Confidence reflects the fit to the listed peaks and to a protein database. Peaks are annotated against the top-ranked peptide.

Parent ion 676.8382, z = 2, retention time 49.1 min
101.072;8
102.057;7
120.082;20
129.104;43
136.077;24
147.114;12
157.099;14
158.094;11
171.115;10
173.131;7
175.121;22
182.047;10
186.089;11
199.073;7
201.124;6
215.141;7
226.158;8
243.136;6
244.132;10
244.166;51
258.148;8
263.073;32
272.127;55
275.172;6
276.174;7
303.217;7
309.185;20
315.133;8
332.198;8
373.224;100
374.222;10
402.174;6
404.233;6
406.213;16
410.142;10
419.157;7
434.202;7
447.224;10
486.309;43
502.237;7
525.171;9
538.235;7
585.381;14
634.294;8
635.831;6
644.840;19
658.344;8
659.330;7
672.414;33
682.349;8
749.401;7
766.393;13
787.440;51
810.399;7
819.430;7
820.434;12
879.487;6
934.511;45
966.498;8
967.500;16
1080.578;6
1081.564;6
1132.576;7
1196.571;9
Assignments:
120.082 immonium F
129.104 a2
157.099 b2
158.094 y1-17
175.121 y1
244.132 a3
263.073 int(DM[Oxidation])
272.127 b3
276.174 y2
373.224 y3
410.142 int(DM[Oxidation]F)
486.309 y4
502.237 b5-64
525.171 int(DM[Oxidation]FD)
585.381 y5
644.840 p-64(2+)
672.414 y6
787.440 y7
934.511 y8
1132.576 y10-64
1196.571 y10
ID: GVDM[Oxidation]FDSVLPTR, 99%
Mods: oxidation on M4
Mass error: +13.0 ppm
Intensity explained: 57%

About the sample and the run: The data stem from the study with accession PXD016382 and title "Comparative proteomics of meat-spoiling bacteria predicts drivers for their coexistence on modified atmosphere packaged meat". Recorded for this sample: material: bacterial cells; medium: meat simulation medium; time: exponential growth phase. Cleaved with trypsin. Peptides were fragmented with HCD and the spectra were recorded on Q Exactive HF-X.